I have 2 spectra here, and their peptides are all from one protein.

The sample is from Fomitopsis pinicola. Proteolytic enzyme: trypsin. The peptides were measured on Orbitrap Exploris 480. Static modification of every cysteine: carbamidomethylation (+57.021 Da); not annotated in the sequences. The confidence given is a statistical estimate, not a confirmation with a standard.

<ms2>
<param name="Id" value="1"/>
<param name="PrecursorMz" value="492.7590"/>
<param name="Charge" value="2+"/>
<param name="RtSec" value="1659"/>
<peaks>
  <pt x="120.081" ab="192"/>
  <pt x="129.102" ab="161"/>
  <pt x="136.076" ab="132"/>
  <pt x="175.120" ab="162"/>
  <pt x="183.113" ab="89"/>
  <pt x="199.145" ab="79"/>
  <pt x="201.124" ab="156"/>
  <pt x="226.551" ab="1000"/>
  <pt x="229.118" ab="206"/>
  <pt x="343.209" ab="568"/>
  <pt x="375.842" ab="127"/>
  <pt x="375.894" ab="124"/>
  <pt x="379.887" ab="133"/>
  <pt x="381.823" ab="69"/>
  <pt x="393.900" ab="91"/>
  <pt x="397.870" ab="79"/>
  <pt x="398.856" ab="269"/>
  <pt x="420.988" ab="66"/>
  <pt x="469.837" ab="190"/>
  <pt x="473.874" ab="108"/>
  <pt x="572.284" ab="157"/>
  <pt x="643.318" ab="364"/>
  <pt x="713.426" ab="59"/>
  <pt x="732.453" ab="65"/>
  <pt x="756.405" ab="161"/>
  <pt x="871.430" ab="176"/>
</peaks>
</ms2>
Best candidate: LDIANDPAR
Match confidence: secure
Peak identities: 343.209 is y3; 643.318 is y6; 229.118 is b2; 871.430 is y8; 175.120 is y1; 756.405 is y7; 572.284 is y5; 201.124 is a2

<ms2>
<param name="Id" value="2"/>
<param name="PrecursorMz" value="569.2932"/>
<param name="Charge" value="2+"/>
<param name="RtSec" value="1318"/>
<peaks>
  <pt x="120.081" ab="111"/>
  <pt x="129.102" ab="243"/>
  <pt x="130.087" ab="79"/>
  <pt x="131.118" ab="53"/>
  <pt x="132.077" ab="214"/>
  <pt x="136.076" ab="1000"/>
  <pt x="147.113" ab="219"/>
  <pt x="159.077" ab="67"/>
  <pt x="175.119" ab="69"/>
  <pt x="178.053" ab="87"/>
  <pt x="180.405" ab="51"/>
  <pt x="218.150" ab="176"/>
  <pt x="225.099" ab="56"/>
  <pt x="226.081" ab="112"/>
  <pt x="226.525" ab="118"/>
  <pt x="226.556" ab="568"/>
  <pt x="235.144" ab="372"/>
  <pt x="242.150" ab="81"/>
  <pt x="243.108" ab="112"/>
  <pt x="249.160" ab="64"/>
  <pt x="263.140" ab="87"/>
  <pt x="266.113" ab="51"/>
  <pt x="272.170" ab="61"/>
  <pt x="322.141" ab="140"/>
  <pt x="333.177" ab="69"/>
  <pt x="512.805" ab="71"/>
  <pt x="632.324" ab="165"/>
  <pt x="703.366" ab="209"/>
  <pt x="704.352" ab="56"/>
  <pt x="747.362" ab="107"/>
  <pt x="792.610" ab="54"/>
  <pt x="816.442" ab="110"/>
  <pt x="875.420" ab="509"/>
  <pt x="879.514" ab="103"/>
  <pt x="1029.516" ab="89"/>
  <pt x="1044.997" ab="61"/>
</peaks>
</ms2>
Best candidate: TGYIAPTTEGK
Match confidence: secure
Peak identities: 136.076 is Imm-Y; 129.102 is y1-H2O; 147.113 is y1; 703.366 is y7; 632.324 is y6; 322.141 is b3; 816.442 is y8; 130.087 is y1-NH3; 333.177 is y3; 159.077 is b2; 704.352 is b7

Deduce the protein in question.
assimilatory sulfite reductase (NADPH) (FOMPIDRAFT_1049163, S8E7B9, Fomitopsis schrenkii).

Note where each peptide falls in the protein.
LDIANDPAR (407-415), TGYIAPTTEGK (1434-1444).

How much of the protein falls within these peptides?
1% coverage, from 20 of 1463 residues.